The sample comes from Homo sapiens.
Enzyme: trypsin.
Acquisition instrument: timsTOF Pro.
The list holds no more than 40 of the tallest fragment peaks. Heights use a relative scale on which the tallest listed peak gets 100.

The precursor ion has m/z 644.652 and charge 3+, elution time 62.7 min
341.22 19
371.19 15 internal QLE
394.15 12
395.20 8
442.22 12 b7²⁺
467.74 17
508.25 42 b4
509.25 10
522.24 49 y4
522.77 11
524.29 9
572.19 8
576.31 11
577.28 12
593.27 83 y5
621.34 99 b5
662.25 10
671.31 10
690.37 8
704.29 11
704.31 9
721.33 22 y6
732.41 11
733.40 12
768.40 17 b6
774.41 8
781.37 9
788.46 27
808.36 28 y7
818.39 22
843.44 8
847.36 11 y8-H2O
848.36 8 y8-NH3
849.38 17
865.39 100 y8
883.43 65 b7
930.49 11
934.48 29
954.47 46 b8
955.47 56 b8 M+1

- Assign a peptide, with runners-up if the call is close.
  HQLEIFDALGSQAC[+71.0371]SNK
Assignment confidence: firm, 99%

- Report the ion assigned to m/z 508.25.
  The ion at m/z 508.25 is b4, corresponding to the first 4 residues (HQLE), charge 1+.

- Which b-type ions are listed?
  b4, b5, b6, b7 and b8.

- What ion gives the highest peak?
  The signal at m/z 865.39 corresponds to y8, namely the last 8 residues (GSQACSNK), charge 1+.